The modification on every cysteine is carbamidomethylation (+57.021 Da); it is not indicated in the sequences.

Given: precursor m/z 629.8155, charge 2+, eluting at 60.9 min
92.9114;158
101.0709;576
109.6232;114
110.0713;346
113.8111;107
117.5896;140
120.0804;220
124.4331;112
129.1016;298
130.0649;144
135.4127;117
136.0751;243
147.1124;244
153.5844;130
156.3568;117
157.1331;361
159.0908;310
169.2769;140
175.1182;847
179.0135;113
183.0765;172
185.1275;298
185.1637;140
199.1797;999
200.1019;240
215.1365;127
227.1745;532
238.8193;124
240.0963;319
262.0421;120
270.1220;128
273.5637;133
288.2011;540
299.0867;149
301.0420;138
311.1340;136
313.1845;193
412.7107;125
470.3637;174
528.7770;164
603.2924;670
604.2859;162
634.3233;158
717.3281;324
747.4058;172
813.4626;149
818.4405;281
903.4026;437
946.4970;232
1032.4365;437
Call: LLEWNPAMER (99%)
Theoretical neutral mass: 1257.6176 Da
Error: -0.9 ppm
Intensity explained: 36%
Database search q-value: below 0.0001
From protein: histidine kinase (NITMOv2_3002, A0A0K2GFP7)
Location: 339-348
Matched peaks: 199.1797 is a2; 175.1182 is y1; 603.2924 is y5; 227.1745 is b2; 1032.4365 is y8; 903.4026 is y7; 717.3281 is y6; 159.0908 is W immonium

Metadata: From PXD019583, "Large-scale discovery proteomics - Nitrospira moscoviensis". The sample analysed here came from Nitrospira moscoviensis. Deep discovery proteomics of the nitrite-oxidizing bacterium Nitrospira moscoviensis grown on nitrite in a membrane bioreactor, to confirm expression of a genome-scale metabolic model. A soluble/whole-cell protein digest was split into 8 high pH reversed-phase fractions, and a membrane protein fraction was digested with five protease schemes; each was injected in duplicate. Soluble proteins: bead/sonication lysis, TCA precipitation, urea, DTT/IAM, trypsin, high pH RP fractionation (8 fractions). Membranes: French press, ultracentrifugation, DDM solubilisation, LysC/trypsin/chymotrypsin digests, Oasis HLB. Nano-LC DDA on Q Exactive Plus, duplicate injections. Recorded for this sample: run type: fraction series; strain: M-1; genome: NZ_CP011801.1; material: cells; medium: NOB mineral salts medium with nitrite; setting: membrane bioreactor, steady state; extract: soluble protein fraction, high pH reversed-phase fractionated; fraction: high pH fraction 8. Cleavage enzyme: trypsin.